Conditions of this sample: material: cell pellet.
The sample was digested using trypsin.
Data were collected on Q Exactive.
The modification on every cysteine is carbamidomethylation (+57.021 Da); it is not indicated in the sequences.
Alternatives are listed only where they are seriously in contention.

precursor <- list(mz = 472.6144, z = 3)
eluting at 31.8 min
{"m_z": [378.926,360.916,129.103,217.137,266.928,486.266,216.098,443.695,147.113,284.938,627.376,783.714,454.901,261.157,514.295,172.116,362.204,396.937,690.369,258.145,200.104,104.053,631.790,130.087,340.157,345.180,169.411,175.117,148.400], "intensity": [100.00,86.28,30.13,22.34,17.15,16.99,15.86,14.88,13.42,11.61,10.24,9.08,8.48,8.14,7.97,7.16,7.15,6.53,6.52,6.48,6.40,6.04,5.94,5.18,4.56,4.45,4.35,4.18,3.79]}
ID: KQTGVLVTNITNK, 90%
Elemental formula: C61H110N18O20
Calculated monoisotopic mass: 1414.8144 Da
Error: +4.9 ppm
Explained intensity: 21%
Bonds covered: 6 of 12
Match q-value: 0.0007
Neutral mass: 1414.821 Da
Fragment matches: {"y1": 147.113, "y2": 261.157, "y3": 362.204, "y6": 690.369, "b5": 514.295, "b6": 627.376, "y1-H2O": 129.103, "y1-NH3": 130.087, "y3-NH3": 345.180}